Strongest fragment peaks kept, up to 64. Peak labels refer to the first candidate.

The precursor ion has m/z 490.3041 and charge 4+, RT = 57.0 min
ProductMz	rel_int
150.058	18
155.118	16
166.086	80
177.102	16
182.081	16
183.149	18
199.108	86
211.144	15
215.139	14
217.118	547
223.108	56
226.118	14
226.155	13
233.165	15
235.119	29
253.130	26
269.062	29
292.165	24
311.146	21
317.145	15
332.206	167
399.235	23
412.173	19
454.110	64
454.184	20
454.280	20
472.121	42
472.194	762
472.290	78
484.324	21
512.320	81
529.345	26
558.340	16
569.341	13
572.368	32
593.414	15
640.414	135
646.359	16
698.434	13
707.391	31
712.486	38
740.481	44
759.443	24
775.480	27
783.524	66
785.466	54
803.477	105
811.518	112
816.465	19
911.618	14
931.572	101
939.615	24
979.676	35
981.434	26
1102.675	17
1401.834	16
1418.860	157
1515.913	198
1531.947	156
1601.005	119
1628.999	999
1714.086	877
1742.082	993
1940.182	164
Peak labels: y2 at 217.118, b3 at 399.235, b4 at 512.320, b5 at 640.414, b6 at 803.477, b7 at 931.572, b11 at 1418.860, b12 at 1531.947, b13 at 1628.999, b14 at 1742.082, y2-H2O at 199.108, b6-H2O at 785.466, b11-NH3 at 1401.834, a4 at 484.324, a6 at 775.480, a13 at 1601.005, a14 at 1714.086, internal IP-CO at 183.149, internal IP at 211.144, internal KY at 292.165
Leading candidate: RELLKYKAFIRIPIPT
P(correct): 0.99
Other possibilities: -
Mods: none | Chemical formula: C94H156N24O21 | Calculated mass: 1957.1877 Da | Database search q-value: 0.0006 | Source protein: Phospholipase D1 (PLD1, Q13393) | Position in protein: 128-143 | Organism: Homo sapiens | Order not fixed by the main ion series: R1-L3, A8-R11, P15-T16

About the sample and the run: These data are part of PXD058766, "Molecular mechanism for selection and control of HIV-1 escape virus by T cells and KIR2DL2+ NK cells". The study covers Homo sapiens and Human immunodeficiency virus 1. Conditions of this sample: strain: CD4.221-C*12:02; material: B lymphoblastoid cells; treatment: HIV-1 NL4-3 PolV472A infection; genotype: virus Pol V472A mutant; time: 3 days post infection; extract: HLA class I peptides (W6/32 immunoprecipitation); fraction: even fraction pool. Data were acquired on peptides that had not been treated with a protease. Analysis was carried out on Q Exactive HF.